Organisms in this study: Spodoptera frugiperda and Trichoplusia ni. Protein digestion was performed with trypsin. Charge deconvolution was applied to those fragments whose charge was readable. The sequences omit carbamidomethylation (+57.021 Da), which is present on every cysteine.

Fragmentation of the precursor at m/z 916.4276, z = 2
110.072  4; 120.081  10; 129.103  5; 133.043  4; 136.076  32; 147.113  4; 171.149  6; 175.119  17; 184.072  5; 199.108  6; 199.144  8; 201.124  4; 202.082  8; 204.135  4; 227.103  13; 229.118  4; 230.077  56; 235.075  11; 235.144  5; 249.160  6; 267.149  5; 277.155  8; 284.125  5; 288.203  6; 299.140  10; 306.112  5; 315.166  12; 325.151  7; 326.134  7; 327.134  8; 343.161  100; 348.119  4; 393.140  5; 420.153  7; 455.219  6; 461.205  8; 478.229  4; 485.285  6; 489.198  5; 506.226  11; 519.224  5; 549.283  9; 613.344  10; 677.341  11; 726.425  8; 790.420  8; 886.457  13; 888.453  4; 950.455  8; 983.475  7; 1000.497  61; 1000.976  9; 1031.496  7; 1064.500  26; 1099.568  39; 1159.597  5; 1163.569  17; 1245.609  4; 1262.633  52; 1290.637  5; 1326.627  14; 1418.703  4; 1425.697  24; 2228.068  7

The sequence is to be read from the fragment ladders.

Precursor m/z = 916.4276, charge = 2+, neutral mass = 1830.841 Da.

y ions in order from the C-terminus, measured from water plus a proton (19.018):
y1 175.119: +156.101 = R
y2 288.203: +113.084 = L/I
y4 549.283: +261.080 = possibly C(+57.02) + T, or M(+15.99) + N (order not shown)
y5 677.341: +128.058 = Q
y6 790.420: +113.079 = L/I
y7 950.455: +160.035 = C(+57.02)
y8 1064.500: +114.045 = N
y9 1163.569: +99.069 = V
y10 1326.627: +163.058 = Y
Subtract the last y ion from the whole peptide (MH+): 505.22 = a stretch of undetermined residues

In the b series, reading runs from the N-terminus and begins at a proton (1.007):
b2 230.077: +229.070 = possibly D + N (order not shown)
b3 343.161: +113.084 = L/I
b4 506.226: +163.065 = Y

These steps get as far as <229.070>LYYVNCLQ<261.080>LR, leaving the gaps open. L stands for leucine or isoleucine, which have the same mass.

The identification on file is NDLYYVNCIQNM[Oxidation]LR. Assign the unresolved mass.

Gap 229.070 -> ND (229.070)
Gap 261.080 -> NM[Oxidation] (261.078)
Total: 1830.839 Da calculated, 1830.841 Da from the precursor.

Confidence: near certain
What each peak is: 133.043: imm C(cam), 136.076: imm Y, 175.119: y1, 201.124: internal-DL-CO, 202.082: a2, 229.118: internal-DL, 230.077: b2, 249.160: internal-LY-CO, 277.155: internal-LY, 288.203: y2, 299.140: internal-YY-CO, 315.166: a3, 325.151: b3-H2O, 326.134: b3-NH3, 327.134: internal-YY, 343.161: b3, 478.229: a4, 485.285: y4-CH4SO, 489.198: b4-NH3, 506.226: b4, 549.283: y4, 613.344: y5-CH4SO, 677.341: y5, 726.425: y6-CH4SO, 790.420: y6, 886.457: y7-CH4SO, 950.455: y7, 1000.497: y8-CH4SO, 1064.500: y8, 1099.568: y9-CH4SO, 1163.569: y9, 1262.633: y10-CH4SO, 1326.627: y10, 1425.697: y11-CH4SO